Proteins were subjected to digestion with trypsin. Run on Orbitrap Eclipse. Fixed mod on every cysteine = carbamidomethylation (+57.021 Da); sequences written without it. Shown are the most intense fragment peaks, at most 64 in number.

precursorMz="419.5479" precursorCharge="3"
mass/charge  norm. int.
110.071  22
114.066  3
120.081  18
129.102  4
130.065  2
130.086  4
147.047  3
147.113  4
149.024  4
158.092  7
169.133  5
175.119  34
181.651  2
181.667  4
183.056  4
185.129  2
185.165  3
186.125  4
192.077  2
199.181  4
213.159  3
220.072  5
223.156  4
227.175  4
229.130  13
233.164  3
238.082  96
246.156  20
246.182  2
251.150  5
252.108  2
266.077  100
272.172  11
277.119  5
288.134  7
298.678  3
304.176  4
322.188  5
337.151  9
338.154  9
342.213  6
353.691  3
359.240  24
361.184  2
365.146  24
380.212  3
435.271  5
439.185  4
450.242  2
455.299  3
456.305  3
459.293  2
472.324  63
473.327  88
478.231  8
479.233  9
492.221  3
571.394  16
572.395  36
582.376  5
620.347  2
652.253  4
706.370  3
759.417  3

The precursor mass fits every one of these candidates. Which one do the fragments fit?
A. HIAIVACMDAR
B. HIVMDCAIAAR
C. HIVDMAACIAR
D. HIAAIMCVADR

A

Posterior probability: 99%
Peak assignments: 175.12 y1; 246.16 y2; 361.18 y3; 492.22 y4; 652.25 y5; 251.15 b2; 322.19 b3; 435.27 b4; 158.09 y1-NH3; 229.13 y2-NH3; 304.18 b3-H2O; 223.16 a2; 110.07 immonium H